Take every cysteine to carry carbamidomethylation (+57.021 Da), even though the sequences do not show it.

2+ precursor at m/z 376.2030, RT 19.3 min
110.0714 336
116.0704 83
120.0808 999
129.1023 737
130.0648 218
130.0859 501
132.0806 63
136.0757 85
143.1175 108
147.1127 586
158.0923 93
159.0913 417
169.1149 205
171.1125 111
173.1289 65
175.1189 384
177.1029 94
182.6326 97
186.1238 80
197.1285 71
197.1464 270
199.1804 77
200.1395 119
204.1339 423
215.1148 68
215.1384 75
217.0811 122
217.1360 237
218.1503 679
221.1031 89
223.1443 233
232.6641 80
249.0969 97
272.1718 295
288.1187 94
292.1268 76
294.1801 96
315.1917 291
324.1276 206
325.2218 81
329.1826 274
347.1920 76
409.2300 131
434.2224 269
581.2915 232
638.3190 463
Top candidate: LGFSEAK
Estimated confidence: 99%
PTMs: none
Formula: C34H54N8O11
Mass error: +0.3 ppm
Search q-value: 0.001
From protein: NACHT, LRR and PYD domains-containing protein 3 (Nlrp3, Q8R4B8)
Residues: 367-373
Peak assignments: 147.1127 -> y1, 218.1503 -> y2, 347.1920 -> y3, 434.2224 -> y4, 581.2915 -> y5, 638.3190 -> y6, 171.1125 -> b2, 129.1023 -> y1-H2O, 130.0859 -> y1-NH3, 200.1395 -> y2-H2O, 329.1826 -> y3-H2O, 143.1175 -> a2, 217.0811 -> int. SE, 288.1187 -> int. SEA, 292.1268 -> int. GFS, 120.0808 -> Imm-F

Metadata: The analysed material came from Mus musculus. enzyme=trypsin. Fragmentation: HCD; instrument: Q Exactive HF.